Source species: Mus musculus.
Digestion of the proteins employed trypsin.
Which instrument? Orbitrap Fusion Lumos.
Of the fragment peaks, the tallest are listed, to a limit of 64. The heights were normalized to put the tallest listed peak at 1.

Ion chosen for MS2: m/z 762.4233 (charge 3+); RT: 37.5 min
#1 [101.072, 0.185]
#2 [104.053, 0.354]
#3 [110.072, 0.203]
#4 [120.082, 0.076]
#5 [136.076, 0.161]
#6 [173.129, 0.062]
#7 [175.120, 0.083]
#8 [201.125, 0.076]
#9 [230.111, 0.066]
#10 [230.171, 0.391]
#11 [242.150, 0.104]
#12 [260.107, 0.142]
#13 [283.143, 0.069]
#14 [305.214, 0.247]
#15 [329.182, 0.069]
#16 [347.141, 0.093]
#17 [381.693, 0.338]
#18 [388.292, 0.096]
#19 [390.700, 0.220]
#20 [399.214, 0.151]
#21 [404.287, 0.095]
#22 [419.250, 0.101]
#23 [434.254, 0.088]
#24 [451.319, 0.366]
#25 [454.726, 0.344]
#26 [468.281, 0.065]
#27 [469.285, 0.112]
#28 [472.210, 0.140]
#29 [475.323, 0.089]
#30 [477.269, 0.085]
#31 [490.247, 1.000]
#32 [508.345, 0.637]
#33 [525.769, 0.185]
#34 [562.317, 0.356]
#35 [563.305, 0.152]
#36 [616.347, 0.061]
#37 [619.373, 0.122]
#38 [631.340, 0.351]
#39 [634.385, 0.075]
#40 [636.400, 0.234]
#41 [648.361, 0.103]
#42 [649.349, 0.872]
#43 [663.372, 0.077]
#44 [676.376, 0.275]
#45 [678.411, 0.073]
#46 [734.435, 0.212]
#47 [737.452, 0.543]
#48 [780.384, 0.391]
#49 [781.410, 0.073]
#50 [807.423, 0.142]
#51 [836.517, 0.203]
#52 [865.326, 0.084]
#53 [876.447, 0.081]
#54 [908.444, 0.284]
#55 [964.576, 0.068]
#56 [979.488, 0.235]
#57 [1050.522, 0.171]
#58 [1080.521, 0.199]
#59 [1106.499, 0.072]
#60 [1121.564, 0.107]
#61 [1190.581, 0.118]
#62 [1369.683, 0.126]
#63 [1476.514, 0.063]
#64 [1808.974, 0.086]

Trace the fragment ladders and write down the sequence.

Neutral mass 2284.248 Da (precursor m/z 762.4233, 3+).

With water plus a proton (19.018) as the starting point, the y ladder from the C-terminus reads:
y1 451.319: +432.301 = K(+304.21)
y2 508.345: +57.026 = G
y3 636.400: +128.055 = Q
y4 737.452: +101.052 = T
y5 836.517: +99.065 = V
y6 964.576: +128.059 = Q
The last y ion falls 1320.68 short of MH+, which corresponds to a stretch of undetermined residues

Series: b; read from: N-terminus; start: a proton (1.007):
b? 562.317: +561.310 = a gap that fits A + W, or C(+57.02) + P, or E + Q, after taking off the terminal +304.21 (order open)
b? 649.349: +87.032 = S
b? 780.384: +131.035 = M
b? 908.444: +128.060 = Q
b? 979.488: +71.044 = A
b? 1050.522: +71.034 = A
b? 1121.564: +71.042 = A

The complement of y 964.576 lies 200.12 from b 1121.564: a gap that fits L/I + S, or T + V (order open)

That gives (561.310 Da)SMQAAA(200.12 Da)QVTQGK[TMTpro]; these steps do not settle the rest.

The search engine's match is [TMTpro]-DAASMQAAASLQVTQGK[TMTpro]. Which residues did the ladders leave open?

561.310 = [TMTpro]-DAA (calculated 561.308)
200.12 = SL (calculated 200.116)
Calculated mass 2284.234 Da; observed 2284.248 Da.

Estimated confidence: near certain
Peak annotations: 649.349 -> b4, 508.345 -> y2, 737.452 -> y4, 780.384 -> b5, 451.319 -> y1, 562.317 -> b3, 104.053 -> imm(M), 631.340 -> b4-H2O, 908.444 -> b6, 305.214 -> intact tag, 979.488 -> b7, 636.400 -> y3, 836.517 -> y5, 101.072 -> imm(Q), 1050.522 -> b8, 260.107 -> int. MQ, 619.373 -> y3-NH3, 1190.581 -> b10-H2O, 1121.564 -> b9, 242.150 -> int. LQ, 347.141 -> int. SMQ, 201.125 -> int. SL, 329.182 -> int. SLQ, 964.576 -> y6, 173.129 -> int. SL-CO